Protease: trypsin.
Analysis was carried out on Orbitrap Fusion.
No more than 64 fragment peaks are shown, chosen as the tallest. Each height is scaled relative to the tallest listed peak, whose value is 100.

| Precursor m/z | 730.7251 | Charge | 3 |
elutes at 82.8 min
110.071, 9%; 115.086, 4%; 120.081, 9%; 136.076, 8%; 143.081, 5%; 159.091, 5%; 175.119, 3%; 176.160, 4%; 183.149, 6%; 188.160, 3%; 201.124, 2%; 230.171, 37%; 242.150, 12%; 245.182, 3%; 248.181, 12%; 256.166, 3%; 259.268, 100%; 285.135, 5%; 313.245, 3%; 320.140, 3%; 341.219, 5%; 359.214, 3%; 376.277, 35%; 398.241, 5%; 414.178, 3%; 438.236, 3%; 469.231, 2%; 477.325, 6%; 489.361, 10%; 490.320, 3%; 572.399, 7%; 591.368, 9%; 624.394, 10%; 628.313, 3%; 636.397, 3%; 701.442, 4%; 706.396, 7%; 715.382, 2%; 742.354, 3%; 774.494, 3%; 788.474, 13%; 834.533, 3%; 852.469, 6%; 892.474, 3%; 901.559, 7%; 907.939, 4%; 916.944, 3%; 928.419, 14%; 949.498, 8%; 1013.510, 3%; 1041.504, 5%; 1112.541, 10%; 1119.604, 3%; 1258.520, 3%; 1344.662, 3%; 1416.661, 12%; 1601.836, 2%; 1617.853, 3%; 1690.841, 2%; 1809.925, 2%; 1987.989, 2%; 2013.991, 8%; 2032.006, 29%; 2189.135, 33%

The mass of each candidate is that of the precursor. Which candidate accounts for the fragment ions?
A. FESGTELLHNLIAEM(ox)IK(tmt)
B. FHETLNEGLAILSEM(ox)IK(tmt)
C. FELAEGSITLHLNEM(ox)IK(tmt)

Pick B, FHETLNEGLAILSEM(ox)IK(tmt). Matched b and y ions stand at 5 for A, 12 for B and 5 for C.

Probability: 99%
Peak labels: {"imm. H": 110.07, "imm. F": 120.08, "tag ion": 230.17, "GLA internal": 242.15, "y2^2": 245.18, "b2": 285.14, "y1": 376.28, "b3": 414.18, "y2": 489.36, "y3-CH4SO": 572.40, "b5": 628.31, "y3": 636.40, "y4-CH4SO": 701.44, "b6": 742.35, "y5-CH4SO": 788.47, "y5": 852.47, "y6-CH4SO": 901.56, "b8": 928.42, "a9": 1013.51, "b9": 1041.50, "b10": 1112.54}